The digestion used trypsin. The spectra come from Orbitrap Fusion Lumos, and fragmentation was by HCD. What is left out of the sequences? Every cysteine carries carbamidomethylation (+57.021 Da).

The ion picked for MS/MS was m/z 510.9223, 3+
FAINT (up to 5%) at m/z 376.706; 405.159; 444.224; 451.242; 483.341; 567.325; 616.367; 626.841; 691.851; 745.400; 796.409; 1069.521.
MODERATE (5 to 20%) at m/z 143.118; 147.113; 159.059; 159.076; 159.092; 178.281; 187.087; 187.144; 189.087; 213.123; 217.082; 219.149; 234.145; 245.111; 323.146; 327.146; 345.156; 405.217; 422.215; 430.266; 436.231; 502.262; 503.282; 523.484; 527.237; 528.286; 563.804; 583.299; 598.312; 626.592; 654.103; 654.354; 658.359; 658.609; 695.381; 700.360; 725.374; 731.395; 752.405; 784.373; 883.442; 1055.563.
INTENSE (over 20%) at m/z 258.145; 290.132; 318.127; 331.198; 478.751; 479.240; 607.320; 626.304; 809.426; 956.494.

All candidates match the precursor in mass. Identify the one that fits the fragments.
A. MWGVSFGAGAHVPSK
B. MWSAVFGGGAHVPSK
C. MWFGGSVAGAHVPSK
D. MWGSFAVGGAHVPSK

Candidate B: MWSAVFGGGAHVPSK. Ion matches (b and y): 9 for A, 19 for B, 9 for C and 11 for D.

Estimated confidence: high, 99%
Interpreted peaks:
ion	m/z
y1	147.113
internal-SA	159.076
W immonium	159.092
y2	234.145
internal-SAV	258.145
a2	290.132
b2	318.127
internal-GGAH	323.146
internal-WSA-H2O	327.146
y3	331.198
internal-WSA	345.156
y8^2	376.706
b3	405.159
y9^2	405.217
y4	430.266
internal-WSAV	444.224
y10^2	478.751
y11^2	528.286
y12^2	563.804
y5	567.325
y13-H2O^2	598.312
y13^2	607.320
y14-NH3^2	691.851
y7	695.381
y14^2	700.360
y8	752.405
y9	809.426
y10	956.494
y11	1055.563